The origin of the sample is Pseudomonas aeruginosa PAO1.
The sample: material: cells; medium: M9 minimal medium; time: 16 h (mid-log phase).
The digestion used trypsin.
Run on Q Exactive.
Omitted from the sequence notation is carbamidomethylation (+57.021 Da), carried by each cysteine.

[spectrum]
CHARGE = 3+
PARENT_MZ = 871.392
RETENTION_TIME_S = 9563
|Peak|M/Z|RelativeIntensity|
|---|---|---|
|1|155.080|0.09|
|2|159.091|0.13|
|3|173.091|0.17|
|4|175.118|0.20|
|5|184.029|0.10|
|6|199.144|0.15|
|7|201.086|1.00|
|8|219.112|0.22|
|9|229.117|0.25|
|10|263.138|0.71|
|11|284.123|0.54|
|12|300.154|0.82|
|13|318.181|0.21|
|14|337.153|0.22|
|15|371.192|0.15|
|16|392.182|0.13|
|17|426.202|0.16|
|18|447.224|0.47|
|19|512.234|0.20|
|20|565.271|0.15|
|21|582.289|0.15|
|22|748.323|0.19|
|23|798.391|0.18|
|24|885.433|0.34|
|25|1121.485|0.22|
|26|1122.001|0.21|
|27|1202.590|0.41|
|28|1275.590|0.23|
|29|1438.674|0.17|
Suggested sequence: AEVAPGELDEYYGFWSGGHSGEVR 90%
Formula: C117H162N30O39
Theoretical neutral mass: 2611.1615 Da
Intensity explained: 57%
Source protein: Nitrous-oxide reductase (nosZ, Q9HYL2)
Location: 58-81
Organism: Pseudomonas aeruginosa
Measured neutral mass: 2611.154 Da
Residues whose order the peaks leave open: A1-E2, P5-Y11, G13-W15, G17-V23
Annotation: 155.080 int(PG), 159.091 imm(W), 173.091 a2+, 175.118 y1+, 201.086 b2+, 229.117 int(EV), 284.123 int(PGE), 300.154 b3+, 371.192 b4+, 512.234 int(PGELD), 798.391 y8+, 885.433 y9+, 1121.485 y20++, 1275.590 y12+, 1438.674 y13+